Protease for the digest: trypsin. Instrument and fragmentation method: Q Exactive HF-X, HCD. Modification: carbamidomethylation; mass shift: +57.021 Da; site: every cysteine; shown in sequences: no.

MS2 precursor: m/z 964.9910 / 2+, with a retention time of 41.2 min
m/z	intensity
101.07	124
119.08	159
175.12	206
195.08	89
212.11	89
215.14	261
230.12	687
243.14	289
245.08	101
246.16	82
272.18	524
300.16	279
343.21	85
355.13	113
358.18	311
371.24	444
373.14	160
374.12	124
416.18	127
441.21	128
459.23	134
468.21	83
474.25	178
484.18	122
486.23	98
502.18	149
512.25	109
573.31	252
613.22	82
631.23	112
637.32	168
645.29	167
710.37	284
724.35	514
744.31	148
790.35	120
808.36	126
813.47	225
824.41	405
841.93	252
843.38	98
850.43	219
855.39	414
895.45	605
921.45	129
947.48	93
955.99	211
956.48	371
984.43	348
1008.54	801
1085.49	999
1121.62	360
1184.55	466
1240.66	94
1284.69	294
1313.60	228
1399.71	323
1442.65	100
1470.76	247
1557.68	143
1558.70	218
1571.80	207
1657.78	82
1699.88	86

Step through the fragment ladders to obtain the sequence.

The precursor has m/z 964.9910 and charge 2+, which gives a neutral mass of 1927.967 Da.

y ladder from the C-terminus, baseline water + proton = 19.018:
y1 175.12: +156.10 = R
y2 272.18: +97.06 = P
y3 371.24: +99.06 = V
y5 573.31: +202.07 = a gap that may be A + M, or D + S (this step gives no order)
y6 710.37: +137.06 = H
y7 824.41: +114.04 = N
y8 895.45: +71.04 = A
y9 1008.54: +113.09 = L/I
y10 1121.62: +113.08 = L/I
y11 1284.69: +163.07 = Y
y12 1399.71: +115.02 = D
y13 1470.76: +71.05 = A
y14 1571.80: +101.04 = T
MH+ minus the last y ion: 357.17 = an unresolved gap

b-ion ladder, read starting at the N-terminus, from a single proton (1.007):
b2 230.12: +229.11 = a gap that may be Q + T (this step gives no order)
b3 358.18: +128.06 = Q
b4 459.23: +101.05 = T
b? 645.29: +186.06 = a gap that may be W, or A + D, or E + G (this step gives no order)
b? 808.36: +163.07 = Y
b? 921.45: +113.09 = L/I

From these steps alone: {229.11}QTADYLLANH{202.07}VPR. Any L could be I.

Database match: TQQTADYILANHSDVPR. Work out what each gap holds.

The gap of 229.11 is TQ, calculated 229.106.
The gap of 202.07 is SD, calculated 202.059.
Total: 1927.939 Da calculated, 1927.967 Da from the precursor.

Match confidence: confident
Interpreted peaks: 1008.54: y9; 230.12: b2; 895.45: y8; 272.18: y2; 371.24: y3; 824.41: y7; 956.48: precursor-NH3(2+); 1121.62: y10; 1399.71: y12; 358.18: b3; 1284.69: y11; 710.37: y6; 573.31: y5; 841.93: y15-NH3(2+); 1470.76: y13; 850.43: y15(2+); 955.99: precursor-H2O(2+); 1571.80: y14; 175.12: y1; 645.29: b6; 459.23: b4; 921.45: b8; 441.21: b4-H2O; 416.18: QTAD internal; 808.36: b7; 101.07: Q immonium; 790.35: b7-H2O; 512.25: b5-H2O; 212.11: b2-H2O
Likely co-fragmented peptide: IEGADEEVTEMSYNNAR (2+, m/z 964.43): 243.14: b2; 246.16: y2; 300.16: b3; 474.25: y4; 486.23: b5; 637.32: y5; 724.35: y6; 744.31: b7; 843.38: b8; 855.39: y7; 984.43: y8; 1085.49: y9; 1184.55: y10; 1313.60: y11; 1442.65: y12; 1557.68: y13